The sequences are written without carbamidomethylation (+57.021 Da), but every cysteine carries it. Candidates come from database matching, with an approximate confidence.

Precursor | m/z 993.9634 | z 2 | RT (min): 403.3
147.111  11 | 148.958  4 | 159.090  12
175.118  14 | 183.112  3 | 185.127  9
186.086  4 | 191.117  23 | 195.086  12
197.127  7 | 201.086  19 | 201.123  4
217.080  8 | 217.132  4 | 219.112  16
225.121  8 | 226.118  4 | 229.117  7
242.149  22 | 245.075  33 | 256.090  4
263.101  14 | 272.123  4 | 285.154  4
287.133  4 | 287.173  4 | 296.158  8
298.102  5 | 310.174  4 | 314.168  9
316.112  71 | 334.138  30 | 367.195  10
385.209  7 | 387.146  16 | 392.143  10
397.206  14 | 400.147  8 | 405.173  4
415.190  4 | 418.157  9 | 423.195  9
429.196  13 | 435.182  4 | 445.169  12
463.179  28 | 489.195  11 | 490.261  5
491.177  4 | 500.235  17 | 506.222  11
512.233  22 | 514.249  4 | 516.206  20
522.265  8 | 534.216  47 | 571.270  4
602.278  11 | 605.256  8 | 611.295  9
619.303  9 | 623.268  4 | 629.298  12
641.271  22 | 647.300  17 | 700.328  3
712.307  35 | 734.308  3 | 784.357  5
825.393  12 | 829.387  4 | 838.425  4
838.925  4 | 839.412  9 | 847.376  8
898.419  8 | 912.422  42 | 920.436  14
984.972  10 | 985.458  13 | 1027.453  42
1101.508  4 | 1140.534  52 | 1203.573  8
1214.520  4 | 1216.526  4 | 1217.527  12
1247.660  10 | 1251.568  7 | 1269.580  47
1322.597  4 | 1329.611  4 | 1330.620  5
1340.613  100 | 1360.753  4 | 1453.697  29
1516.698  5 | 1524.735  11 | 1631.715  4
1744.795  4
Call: AFDEAIAELDSLAEDSYK
Confidence: very strong, 99%
Modified residues: none
Calculated monoisotopic mass: 1985.9106 Da
Matched intensity: 69%
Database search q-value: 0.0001
Protein: 14-3-3 protein epsilon (TRIADDRAFT_63383, B3S6H3)
Position in protein: 198-215
Residues the ladder does not order: A1-F2
Interpreted peaks: 1340.613 -> y12; 316.112 -> int DEA; 1140.534 -> y10; 534.216 -> b5; 1269.580 -> y11; 1027.453 -> y9; 912.422 -> y8; 712.307 -> y6; 245.075 -> int DE; 334.138 -> b3; 1453.697 -> y13; 463.179 -> b4; 191.117 -> a2; 641.271 -> y5; 512.233 -> y4; 516.206 -> b5-18; 201.086 -> int EA; 647.300 -> b6; 219.112 -> b2; 397.206 -> y3; 263.101 -> int FD; 429.196 -> int DEAI; 825.393 -> y7; 445.169 -> b4-18; 147.111 -> y1; 1524.735 -> y14; 506.222 -> a5; 392.143 -> int FDE; 314.168 -> int EAI; 619.303 -> a6; 185.127 -> int AI; 296.158 -> int EAI-18; 217.080 -> int DE-28; 847.376 -> b8; 1251.568 -> y11-18; 385.209 -> int EAIA; 229.117 -> int LD; 298.102 -> int DEA-18; 1322.597 -> y12-18; 310.174 -> y2; 435.182 -> a4; 201.123 -> int SL; 623.268 -> y5-18; 700.328 -> b7-18; 183.112 -> int SL-18

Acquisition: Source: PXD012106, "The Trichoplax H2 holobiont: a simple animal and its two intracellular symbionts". Sampled organism(s): Trichoplax sp. H2. Sample conditions: material: whole animals. Peptides were generated by digestion with trypsin. These are HCD spectra acquired on Q Exactive.